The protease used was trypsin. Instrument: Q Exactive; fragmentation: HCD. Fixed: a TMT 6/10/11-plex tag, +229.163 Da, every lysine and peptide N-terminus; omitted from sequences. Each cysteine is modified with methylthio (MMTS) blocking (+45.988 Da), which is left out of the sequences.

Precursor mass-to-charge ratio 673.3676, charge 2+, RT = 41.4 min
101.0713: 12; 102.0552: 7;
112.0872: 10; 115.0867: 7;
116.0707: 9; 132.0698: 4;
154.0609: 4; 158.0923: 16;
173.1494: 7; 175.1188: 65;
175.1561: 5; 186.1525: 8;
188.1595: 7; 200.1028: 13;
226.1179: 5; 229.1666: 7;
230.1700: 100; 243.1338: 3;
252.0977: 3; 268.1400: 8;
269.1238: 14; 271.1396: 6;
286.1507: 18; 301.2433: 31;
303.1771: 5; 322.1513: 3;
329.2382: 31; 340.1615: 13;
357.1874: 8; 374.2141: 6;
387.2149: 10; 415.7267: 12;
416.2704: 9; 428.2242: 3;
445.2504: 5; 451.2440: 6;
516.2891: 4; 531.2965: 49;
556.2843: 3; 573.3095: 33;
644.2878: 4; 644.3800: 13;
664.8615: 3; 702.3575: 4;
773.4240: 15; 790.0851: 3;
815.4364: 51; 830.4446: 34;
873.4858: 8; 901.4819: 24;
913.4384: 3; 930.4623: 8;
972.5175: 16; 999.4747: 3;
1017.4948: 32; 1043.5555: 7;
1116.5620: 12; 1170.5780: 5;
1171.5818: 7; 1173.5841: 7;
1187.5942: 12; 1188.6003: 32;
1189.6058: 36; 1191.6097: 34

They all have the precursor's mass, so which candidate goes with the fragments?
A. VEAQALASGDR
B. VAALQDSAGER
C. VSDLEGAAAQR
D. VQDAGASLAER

C. Ion matches (b and y): 3 for A, 3 for B, 19 for C and 3 for D.

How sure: very high
Marked peaks:
y(1)	175.1188
y(2)	303.1771
y(3)	374.2141
y(4)	445.2504
y(5)	516.2891
y(6)	573.3095
y(7)	702.3575
y(8)	815.4364
y(9)	930.4623
y(10)	1017.4948
b(1)	329.2382
b(2)	416.2704
b(3)	531.2965
b(4)	644.3800
b(5)	773.4240
b(6)	830.4446
b(7)	901.4819
b(8)	972.5175
b(9)	1043.5555
y(1)-17	158.0923
y(2)-17	286.1507
y(3)-17	357.1874
y(4)-17	428.2242
y(6)-17	556.2843
y(9)-17	913.4384
y(10)-18	999.4747
a(1)	301.2433
a(7)	873.4858
internal-AQ	200.1028
internal-LE	243.1338
internal-AAQ	271.1396
immonium Q	101.0713
immonium E	102.0552
immonium R-17	112.0872
tag ion	230.1700